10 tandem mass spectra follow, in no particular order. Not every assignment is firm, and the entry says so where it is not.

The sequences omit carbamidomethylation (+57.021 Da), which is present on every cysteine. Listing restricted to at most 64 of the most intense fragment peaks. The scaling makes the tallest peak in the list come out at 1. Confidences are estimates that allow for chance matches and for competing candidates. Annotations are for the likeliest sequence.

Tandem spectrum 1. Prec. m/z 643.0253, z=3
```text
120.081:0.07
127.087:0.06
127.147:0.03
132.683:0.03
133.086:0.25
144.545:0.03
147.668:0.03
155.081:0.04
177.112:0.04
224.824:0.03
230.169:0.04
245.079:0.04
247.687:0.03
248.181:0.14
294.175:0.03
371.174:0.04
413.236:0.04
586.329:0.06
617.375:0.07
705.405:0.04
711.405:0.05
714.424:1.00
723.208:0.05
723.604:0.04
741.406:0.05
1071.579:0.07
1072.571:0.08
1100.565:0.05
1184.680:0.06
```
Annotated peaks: y5 617.375, y6 714.424, y9 1071.579, y10 1184.680, b2 155.081, b10 1100.565, b4-H2O 371.174, a2 127.087, a10 1072.571, int(DE) 245.079, F immonium 120.081
Candidates:
1. GPSFIQLIDELPSLNRK (90%)

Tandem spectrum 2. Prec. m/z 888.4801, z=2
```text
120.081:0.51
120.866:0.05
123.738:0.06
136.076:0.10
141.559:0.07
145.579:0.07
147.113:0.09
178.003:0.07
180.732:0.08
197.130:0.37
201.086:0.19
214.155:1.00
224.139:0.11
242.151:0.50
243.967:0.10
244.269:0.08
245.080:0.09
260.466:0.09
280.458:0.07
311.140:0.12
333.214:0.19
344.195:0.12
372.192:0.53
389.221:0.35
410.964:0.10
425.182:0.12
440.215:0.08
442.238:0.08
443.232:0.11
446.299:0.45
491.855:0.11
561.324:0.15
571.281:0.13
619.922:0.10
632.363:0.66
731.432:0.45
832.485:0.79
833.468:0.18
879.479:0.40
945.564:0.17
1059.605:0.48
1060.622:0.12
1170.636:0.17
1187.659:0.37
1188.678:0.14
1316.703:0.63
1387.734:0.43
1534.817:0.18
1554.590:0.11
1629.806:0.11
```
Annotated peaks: y1 147.113, y3 333.214, y4 446.299, y5 561.324, y6 632.363, y7 731.432, y8 832.485, y9 945.564, y10 1059.605, y11 1187.659, y12 1316.703, y13 1387.734, y14 1534.817, b2 242.151, b3 389.221, y11-NH3 1170.636, b2-H2O 224.139, b3-NH3 372.192, b4-NH3 443.232, b5-H2O 571.281, a2 214.155, prec-H2O^2+ 879.479, int(AE) 201.086, F immonium 120.081
Candidates:
1. QLFAEQNLTVADISVK (99%)

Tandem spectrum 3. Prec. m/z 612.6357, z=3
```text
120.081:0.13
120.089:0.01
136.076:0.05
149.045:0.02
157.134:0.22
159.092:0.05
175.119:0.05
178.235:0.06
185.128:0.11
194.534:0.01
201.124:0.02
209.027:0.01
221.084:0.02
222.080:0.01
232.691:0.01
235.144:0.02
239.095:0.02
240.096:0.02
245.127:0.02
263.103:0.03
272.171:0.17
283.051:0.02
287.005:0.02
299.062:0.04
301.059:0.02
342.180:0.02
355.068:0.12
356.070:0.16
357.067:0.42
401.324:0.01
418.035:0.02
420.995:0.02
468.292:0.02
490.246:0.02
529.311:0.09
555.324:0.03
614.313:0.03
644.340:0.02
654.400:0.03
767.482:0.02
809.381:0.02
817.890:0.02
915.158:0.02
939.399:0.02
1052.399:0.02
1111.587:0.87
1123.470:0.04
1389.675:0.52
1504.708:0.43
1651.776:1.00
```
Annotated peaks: y1 175.119, y5 529.311, y6 644.340, y10 1111.587, y12 1389.675, y13 1504.708, y14 1651.776, b2 185.128, y2-NH3 245.127, y3-NH3 342.180, a2 157.134, int(FD) 263.103, F immonium 120.081, Y immonium 136.076
Candidates:
1. ALFDYDPVRDDGLPSR (90%)

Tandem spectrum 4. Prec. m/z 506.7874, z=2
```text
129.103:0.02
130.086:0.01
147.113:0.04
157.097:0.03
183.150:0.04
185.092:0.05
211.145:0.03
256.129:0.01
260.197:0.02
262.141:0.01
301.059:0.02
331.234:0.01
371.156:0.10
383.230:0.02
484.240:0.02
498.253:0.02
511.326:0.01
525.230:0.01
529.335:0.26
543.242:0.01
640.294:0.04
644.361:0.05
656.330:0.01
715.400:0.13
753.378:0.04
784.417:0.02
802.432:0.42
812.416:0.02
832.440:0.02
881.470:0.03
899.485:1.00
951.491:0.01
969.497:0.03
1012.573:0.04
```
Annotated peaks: y1 147.113, y2 260.197, y3 331.234, y5 529.335, y6 644.361, y7 715.400, y8 802.432, y9 899.485, b2 211.145, b5 484.240, b8 753.378, y1-H2O 129.103, y1-NH3 130.086, y5-H2O 511.326, y8-H2O 784.417, y9-H2O 881.470, a2 183.150, prec 1012.573, int(PS-CO) 157.097, int(PS) 185.092, int(PSA) 256.129, int(PSAD) 371.156, int(PTAL) 383.230
Candidates:
1. IPSADPTALK (99%)

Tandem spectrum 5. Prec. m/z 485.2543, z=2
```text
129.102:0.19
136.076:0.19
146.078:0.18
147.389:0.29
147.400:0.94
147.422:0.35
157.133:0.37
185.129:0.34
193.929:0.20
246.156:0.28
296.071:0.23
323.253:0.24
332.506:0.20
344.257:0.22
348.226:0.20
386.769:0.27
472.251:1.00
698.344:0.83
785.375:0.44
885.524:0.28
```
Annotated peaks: y2 246.156, y4 472.251, y6 698.344, y7 785.375, b2 185.129, a2 157.133
Candidates:
1. LASPEPEAR (98%)

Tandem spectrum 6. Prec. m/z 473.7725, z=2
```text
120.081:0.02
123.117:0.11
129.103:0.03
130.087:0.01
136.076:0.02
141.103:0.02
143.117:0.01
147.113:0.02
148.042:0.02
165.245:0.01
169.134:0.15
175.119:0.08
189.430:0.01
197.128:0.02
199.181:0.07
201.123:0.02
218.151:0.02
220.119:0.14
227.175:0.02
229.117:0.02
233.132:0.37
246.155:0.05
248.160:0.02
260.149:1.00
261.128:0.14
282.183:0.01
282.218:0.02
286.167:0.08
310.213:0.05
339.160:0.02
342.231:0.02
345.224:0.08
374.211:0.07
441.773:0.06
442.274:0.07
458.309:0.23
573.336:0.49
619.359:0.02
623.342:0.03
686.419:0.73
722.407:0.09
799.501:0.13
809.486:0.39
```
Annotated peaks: y1 175.119, y2 246.155, y3 345.224, y4 458.309, y5 573.336, y6 686.419, y7 799.501, b2 261.128, b3 374.211, b2-CH4SO 197.128, b3-CH4SO 310.213, a2 233.132, prec-CH4SO^2+ 441.773, int(LL-CO) 199.181, int(LD-CO) 201.123, int(LL) 227.175, int(LD) 229.117, prec-CH4SO^2+ M+1 442.274
Candidates:
1. M(ox)LLDIVAR (99%)

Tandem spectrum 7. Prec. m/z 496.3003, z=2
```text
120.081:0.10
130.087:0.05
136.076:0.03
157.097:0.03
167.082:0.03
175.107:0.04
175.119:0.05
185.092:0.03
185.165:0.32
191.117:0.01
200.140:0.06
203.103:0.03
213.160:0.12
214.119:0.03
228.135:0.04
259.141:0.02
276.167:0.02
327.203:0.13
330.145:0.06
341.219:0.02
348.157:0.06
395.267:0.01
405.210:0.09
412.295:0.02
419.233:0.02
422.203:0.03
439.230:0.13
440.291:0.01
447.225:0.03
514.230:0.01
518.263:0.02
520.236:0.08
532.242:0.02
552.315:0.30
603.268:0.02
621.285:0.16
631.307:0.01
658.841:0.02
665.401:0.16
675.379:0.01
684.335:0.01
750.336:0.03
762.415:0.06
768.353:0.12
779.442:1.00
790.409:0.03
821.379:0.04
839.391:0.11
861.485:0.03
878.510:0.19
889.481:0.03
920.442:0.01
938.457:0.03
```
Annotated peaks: y1 175.119, y2 276.167, y3 439.230, y4 552.315, y5 665.401, y6 779.442, y7 878.510, b2 213.160, b3 327.203, b4 440.291, y2-NH3 259.141, y3-NH3 422.203, y6-NH3 762.415, y7-NH3 861.485, a2 185.165, a4 412.295, int(NI-CO) 200.140, int(VN) 214.119, int(NI) 228.135, int(NII) 341.219, Y immonium 136.076
Candidates:
1. IVNIIYTR (99%)

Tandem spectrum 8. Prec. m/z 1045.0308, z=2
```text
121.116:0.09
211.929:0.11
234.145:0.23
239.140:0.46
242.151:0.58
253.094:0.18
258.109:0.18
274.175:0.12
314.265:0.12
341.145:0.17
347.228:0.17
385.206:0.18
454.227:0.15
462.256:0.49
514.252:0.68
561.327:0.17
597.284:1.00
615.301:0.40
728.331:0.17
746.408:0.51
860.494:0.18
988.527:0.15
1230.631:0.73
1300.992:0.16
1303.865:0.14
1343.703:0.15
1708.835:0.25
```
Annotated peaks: y2 234.145, y3 347.228, y4 462.256, y5 561.327, y7 746.408, y9 988.527, y11 1230.631, y12 1343.703, b3 385.206, b4 514.252, b5 615.301, b2-H2O 239.140, b5-H2O 597.284, b6-H2O 728.331, int(LQ) 242.151, int(QE) 258.109
Candidates:
1. (ac)-TLQETMINQELANVDLSK (99%)

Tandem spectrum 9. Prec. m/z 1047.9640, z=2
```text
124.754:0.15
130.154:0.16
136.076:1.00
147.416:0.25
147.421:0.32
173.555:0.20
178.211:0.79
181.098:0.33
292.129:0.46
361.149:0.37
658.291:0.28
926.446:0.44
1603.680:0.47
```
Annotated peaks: y8 926.446, y14 1603.680, b2 292.129, b3-H2O 361.149, Y immonium 136.076
Candidates:
1. YQSISSENMEYDSLSDVK (60%)
2. something unlisted (40%)

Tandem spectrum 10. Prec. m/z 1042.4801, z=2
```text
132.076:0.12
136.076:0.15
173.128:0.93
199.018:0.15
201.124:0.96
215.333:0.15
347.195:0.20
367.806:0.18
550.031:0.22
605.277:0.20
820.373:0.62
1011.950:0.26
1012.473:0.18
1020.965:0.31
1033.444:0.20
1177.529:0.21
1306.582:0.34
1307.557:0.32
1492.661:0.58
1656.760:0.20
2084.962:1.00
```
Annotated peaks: y3 347.195, y5 605.277, y7 820.373, y10 1177.529, y11 1306.582, y13 1492.661, b2 201.124, a2 173.128, Y immonium 136.076
Candidates:
1. SILDYSVEEDLSQEEAEK (90%)

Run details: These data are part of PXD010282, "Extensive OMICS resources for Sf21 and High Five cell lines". Species listed for the study: Spodoptera frugiperda and Trichoplusia ni. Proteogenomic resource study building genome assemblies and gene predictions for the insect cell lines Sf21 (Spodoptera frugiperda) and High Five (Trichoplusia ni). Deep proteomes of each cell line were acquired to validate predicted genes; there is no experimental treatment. The peptides result from digestion with trypsin. Note that fragments of known charge are reported as if singly charged.